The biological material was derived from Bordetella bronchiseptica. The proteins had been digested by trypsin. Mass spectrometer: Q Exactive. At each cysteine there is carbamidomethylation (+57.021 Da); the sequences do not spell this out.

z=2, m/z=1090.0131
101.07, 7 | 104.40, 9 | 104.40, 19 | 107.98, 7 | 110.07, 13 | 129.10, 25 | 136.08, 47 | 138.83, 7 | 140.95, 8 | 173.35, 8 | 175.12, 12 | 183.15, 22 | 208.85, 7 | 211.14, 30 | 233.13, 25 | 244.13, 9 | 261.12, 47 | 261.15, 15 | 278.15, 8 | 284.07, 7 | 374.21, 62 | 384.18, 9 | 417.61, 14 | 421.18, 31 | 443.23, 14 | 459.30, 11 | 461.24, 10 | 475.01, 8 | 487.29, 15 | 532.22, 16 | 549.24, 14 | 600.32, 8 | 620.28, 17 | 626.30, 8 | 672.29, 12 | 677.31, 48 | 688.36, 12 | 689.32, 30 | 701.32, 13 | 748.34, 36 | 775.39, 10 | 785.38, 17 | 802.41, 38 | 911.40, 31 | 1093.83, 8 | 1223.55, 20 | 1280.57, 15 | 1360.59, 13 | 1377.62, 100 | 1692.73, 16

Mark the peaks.
- 101.07: imm Q
- 129.10: y1-H2O
- 136.08: imm Y
- 183.15: a2
- 211.14: b2
- 233.13: int. PY-CO
- 244.13: y2-NH3
- 261.12: int. PY
- 261.15: y2
- 374.21: b3
- 421.18: y3
- 459.30: a4
- 461.24: int. PYLS
- 487.29: b4
- 532.22: y4-NH3
- 549.24: y4
- 620.28: y5
- 677.31: y6
- 688.36: b6
- 689.32: y13 2+
- 748.34: y7
- 785.38: b7-NH3
- 802.41: b7
- 911.40: y8
- 1223.55: y11
- 1280.57: y12
- 1360.59: y13-NH3
- 1377.62: y13
- 1692.73: y16

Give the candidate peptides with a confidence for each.
IPYLSNNPGPSQYAGAQCNK
Match probability: 99%

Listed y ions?
y2, y3, y4, y5, y6, y7, y8, y11, y12, y13 and y16.

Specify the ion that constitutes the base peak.
The ion y13 accounts for m/z 1377.62: the last 13 residues (PGPSQYAGAQCNK), charge 1+.